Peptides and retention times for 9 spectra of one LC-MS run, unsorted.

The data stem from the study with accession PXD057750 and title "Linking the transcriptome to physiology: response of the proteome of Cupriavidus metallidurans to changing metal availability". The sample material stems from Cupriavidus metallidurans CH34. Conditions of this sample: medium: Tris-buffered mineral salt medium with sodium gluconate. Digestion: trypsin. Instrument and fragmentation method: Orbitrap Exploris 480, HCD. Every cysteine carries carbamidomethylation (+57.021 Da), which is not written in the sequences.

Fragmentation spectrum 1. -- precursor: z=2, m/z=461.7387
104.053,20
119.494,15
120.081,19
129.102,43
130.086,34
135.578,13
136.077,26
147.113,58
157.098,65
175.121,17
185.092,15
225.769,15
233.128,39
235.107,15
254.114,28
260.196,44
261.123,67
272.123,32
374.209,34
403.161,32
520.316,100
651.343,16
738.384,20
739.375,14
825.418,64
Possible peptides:
* PSSMPYIK (confidence 0.99)
Matched peaks: 104.053 (Imm-M); 129.102 (y1-H2O+); 130.086 (y1-NH3+); 136.077 (Imm-Y); 147.113 (y1+); 157.098 (a2+); 185.092 (b2+); 233.128 (internal-PY-CO); 254.114 (b3-H2O+); 260.196 (y2+); 261.123 (internal-PY); 272.123 (b3+); 374.209 (internal-PYI); 403.161 (b4+); 520.316 (y4+); 651.343 (y5+); 738.384 (y6+); 825.418 (y7+)
RT (min): 155.6

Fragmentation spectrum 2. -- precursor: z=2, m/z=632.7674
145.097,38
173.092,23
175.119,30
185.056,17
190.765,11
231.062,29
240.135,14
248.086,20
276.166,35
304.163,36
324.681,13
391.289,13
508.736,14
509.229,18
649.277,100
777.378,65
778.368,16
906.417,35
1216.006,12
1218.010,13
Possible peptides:
* DDQEKSEEER (confidence 0.99)
Matched peaks: 175.119 (y1+); 231.062 (b2+); 304.163 (y2+); 508.736 (y8-H2O++); 509.229 (y8-NH3++); 649.277 (y5+); 777.378 (y6+); 906.417 (y7+)
RT (min): 26.4

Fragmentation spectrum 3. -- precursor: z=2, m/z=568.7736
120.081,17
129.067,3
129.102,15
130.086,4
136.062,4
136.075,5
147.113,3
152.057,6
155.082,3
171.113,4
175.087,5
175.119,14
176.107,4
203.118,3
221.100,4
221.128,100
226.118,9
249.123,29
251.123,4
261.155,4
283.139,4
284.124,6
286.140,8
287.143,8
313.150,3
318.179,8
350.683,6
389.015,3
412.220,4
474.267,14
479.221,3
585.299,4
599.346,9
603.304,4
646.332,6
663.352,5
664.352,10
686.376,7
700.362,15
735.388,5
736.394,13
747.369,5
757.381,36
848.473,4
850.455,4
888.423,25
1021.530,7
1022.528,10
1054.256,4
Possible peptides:
* TFMGPEGVGNK (confidence 0.99)
Matched peaks: 120.081 (Imm-F); 129.102 (y1-H2O+); 130.086 (y1-NH3+); 147.113 (y1+); 155.082 (internal-GP); 221.128 (a2+); 249.123 (b2+); 261.155 (y2+); 284.124 (internal-GPE); 286.140 (internal-EGV); 318.179 (y3+); 350.683 (y7++); 474.267 (y5+); 585.299 (y6-H2O+); 603.304 (y6+); 700.362 (y7+); 757.381 (y8+); 888.423 (y9+)
RT (min): 46.3

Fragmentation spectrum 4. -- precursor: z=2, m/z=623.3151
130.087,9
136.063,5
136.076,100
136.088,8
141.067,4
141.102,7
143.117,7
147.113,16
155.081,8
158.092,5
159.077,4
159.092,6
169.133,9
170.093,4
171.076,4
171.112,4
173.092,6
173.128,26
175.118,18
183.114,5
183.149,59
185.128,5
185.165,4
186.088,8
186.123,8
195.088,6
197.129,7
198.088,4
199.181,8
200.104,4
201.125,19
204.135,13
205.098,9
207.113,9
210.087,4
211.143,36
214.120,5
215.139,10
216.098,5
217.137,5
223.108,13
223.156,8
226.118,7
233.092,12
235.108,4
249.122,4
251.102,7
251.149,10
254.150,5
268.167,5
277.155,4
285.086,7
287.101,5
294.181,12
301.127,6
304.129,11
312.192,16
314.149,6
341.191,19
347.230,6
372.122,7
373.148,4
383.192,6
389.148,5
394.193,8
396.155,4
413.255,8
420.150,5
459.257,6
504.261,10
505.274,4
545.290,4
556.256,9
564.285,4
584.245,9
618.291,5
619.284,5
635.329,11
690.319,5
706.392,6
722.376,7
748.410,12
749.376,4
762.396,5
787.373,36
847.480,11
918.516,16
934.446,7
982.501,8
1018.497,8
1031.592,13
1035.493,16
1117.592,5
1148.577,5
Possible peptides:
* PLTFPADYHGK (confidence 0.99)
Matched peaks: 130.087 (y1-NH3+); 136.076 (Imm-Y); 147.113 (y1+); 183.149 (a2+); 186.123 (y2-H2O+); 195.088 (internal-HG); 197.129 (internal-LT-H2O); 204.135 (y2+); 211.143 (b2+); 215.139 (internal-LT); 249.122 (internal-TF); 294.181 (b3-H2O+); 312.192 (b3+); 341.191 (y3+); 394.193 (y7++); 459.257 (b4+); 504.261 (y4+); 584.245 (internal-PADYH); 619.284 (y5+); 690.319 (y6+); 787.373 (y7+); 934.446 (y8+); 1035.493 (y9+); 1148.577 (y10+)
RT (min): 87.1

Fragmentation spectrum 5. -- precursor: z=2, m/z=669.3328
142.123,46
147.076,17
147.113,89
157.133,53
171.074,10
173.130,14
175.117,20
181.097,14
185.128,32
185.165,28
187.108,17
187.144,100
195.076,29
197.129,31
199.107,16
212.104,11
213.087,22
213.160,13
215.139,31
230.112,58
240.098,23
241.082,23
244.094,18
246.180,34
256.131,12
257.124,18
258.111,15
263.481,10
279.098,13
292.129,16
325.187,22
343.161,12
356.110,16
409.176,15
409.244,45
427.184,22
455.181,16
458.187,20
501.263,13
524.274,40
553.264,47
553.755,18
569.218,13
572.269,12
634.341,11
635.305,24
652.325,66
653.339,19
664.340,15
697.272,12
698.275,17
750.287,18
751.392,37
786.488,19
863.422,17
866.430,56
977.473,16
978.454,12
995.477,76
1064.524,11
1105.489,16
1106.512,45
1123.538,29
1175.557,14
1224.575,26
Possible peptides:
* ITQEDVQN[+0.9840]YVK (confidence 0.99)
Matched peaks: 147.113 (y1+); 187.144 (a2+); 197.129 (b2-H2O+); 212.104 (internal-TQ-H2O); 215.139 (b2+); 230.112 (internal-TQ); 244.094 (internal-QN[+0.9840]); 246.180 (y2+); 279.098 (internal-N[+0.9840]Y); 325.187 (b3-H2O+); 343.161 (internal-DVQ); 409.244 (y3+); 458.187 (internal-DVQN[+0.9840]); 524.274 (y4+); 553.264 (y9-H2O++); 553.755 (y9-NH3++); 635.305 (y5-NH3+); 652.325 (y5+); 751.392 (y6+); 866.430 (y7+); 977.473 (y8-H2O+); 978.454 (y8-NH3+); 995.477 (y8+); 1106.512 (y9-NH3+); 1123.538 (y9+); 1224.575 (y10+)
RT (min): 54.4

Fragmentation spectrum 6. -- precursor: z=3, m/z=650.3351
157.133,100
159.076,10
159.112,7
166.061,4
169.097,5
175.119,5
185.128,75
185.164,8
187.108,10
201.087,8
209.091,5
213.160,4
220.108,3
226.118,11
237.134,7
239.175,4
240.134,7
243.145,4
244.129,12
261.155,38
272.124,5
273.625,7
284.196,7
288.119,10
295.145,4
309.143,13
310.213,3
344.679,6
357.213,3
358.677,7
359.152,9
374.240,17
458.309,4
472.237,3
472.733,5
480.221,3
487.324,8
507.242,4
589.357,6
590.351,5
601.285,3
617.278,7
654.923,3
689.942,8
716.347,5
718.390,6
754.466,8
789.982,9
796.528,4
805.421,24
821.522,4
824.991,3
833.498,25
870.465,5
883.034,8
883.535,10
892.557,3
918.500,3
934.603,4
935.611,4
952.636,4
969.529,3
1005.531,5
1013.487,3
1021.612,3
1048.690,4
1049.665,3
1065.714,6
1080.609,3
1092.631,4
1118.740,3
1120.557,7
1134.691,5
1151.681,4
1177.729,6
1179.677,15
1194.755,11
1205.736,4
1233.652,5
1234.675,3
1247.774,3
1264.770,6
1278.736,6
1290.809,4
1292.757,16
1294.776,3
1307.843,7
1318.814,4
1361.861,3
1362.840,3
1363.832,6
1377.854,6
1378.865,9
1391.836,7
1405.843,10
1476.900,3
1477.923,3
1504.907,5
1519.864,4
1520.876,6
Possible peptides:
* VHN[+0.9840]GHAVLDSISEMVALR (confidence 0.95)
Matched peaks: 175.119 (y1+); 237.134 (b2+); 273.625 (b5++); 309.143 (b6++); 358.677 (b7++); 458.309 (y4+); 472.733 (b9++); 507.242 (b10-H2O++); 617.278 (b6+); 716.347 (b7+); 718.390 (y6+); 805.421 (y7+); 918.500 (y8+); 1005.531 (y9+); 1013.487 (b10-H2O+); 1120.557 (y10+); 1233.652 (y11+)
RT (min): 130.8

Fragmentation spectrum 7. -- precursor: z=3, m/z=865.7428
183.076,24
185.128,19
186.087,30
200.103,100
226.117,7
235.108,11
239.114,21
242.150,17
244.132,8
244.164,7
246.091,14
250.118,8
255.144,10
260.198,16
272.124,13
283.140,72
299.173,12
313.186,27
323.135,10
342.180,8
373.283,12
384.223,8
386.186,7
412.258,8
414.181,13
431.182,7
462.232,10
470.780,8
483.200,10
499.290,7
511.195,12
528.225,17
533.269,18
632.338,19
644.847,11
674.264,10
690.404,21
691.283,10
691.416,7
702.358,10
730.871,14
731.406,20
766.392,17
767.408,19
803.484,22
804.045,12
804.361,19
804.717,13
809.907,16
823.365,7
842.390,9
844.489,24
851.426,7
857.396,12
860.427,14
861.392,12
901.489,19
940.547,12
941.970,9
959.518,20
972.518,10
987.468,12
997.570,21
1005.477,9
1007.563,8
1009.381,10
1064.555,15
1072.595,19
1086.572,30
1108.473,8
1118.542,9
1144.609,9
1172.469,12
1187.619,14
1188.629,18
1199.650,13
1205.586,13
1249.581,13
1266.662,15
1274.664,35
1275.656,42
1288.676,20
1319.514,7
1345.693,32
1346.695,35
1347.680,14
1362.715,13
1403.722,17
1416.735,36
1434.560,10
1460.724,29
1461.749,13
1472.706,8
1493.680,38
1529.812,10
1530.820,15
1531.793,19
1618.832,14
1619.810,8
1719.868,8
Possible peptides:
* ANPGQMNYTSAGN[+0.9840]GSFGHLSTELLK (confidence 0.99)
Matched peaks: 186.087 (b2+); 255.144 (a3+); 260.198 (y2+); 283.140 (b3+); 323.135 (b4-NH3+); 373.283 (y3+); 414.181 (internal-PGQM); 470.780 (y8++); 499.290 (y9++); 528.225 (internal-PGQMN); 644.847 (y12++); 690.404 (y6+); 691.283 (internal-PGQMNY); 702.358 (y13++); 730.871 (y14++); 766.392 (y15++); 803.484 (y7+); 804.045 (y23+++); 809.907 (y16++); 851.426 (y17-H2O++); 860.427 (y17++); 940.547 (y8+); 941.970 (y18++); 997.570 (y9+); 1205.586 (y23++); 1288.676 (y12+); 1403.722 (y13+); 1434.560 (b15-NH3+); 1460.724 (y14+); 1531.793 (y15+); 1618.832 (y16+); 1719.868 (y17+)
RT (min): 99.3

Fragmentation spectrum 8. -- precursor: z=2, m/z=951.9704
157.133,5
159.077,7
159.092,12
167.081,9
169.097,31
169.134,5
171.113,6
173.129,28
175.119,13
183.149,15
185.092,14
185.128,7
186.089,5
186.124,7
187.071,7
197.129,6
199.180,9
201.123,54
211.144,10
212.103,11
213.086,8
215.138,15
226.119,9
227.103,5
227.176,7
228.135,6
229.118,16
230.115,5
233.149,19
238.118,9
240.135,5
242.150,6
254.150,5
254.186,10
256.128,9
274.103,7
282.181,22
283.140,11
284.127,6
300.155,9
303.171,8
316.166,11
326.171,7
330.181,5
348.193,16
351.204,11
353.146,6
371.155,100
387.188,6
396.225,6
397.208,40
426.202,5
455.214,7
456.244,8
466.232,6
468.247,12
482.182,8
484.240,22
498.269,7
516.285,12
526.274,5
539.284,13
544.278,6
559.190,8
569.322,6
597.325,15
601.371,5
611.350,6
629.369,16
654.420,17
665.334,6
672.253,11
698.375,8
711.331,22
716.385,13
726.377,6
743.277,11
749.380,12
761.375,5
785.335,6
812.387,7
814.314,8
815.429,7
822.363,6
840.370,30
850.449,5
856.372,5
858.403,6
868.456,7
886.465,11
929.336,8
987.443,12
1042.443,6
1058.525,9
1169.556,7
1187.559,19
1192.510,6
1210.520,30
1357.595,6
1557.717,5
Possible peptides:
* SLFPAIDAAGDEPSADLLT (confidence 0.99)
Matched peaks: 173.129 (a2+); 201.123 (b2+); 215.138 (y2-H2O+); 233.149 (y2+); 238.118 (internal-PSA-H2O); 256.128 (internal-PSA); 274.103 (internal-SAD); 282.181 (internal-PAI); 300.155 (internal-AID); 316.166 (internal-FPA); 330.181 (b3-H2O+); 348.193 (b3+); 371.155 (internal-PSAD); 387.188 (internal-SADL); 397.208 (internal-PAID); 468.247 (internal-PAIDA); 484.240 (internal-PSADL); 498.269 (b5-H2O+); 516.285 (b5+); 539.284 (internal-PAIDAA); 597.325 (internal-PSADLL); 601.371 (a6+); 611.350 (b6-H2O+); 629.369 (b6+); 698.375 (y7-H2O+); 716.385 (y7+); 726.377 (b7-H2O+); 815.429 (b8+); 868.456 (b9-H2O+); 886.465 (b9+); 1058.525 (b11+); 1169.556 (b12-H2O+); 1187.559 (b12+); 1557.717 (b16+)
RT (min): 144.9

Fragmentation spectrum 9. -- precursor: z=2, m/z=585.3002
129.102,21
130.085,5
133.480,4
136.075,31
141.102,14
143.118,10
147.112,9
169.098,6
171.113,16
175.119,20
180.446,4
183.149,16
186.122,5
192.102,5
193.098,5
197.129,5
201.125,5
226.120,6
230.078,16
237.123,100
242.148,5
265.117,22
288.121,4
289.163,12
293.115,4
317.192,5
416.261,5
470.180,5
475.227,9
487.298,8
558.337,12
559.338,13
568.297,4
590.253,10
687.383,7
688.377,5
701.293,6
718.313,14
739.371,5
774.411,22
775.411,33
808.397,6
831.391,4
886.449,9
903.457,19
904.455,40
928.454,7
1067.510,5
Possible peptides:
* VAAPIQN[+0.9840]ADNR (confidence 0.98)
Matched peaks: 143.118 (a2+); 171.113 (b2+); 175.119 (y1+); 242.148 (b3+); 289.163 (y2+); 475.227 (y4+); 590.253 (y5+); 701.293 (y6-NH3+); 718.313 (y6+); 831.391 (y7+); 928.454 (y8+)
RT (min): 29.4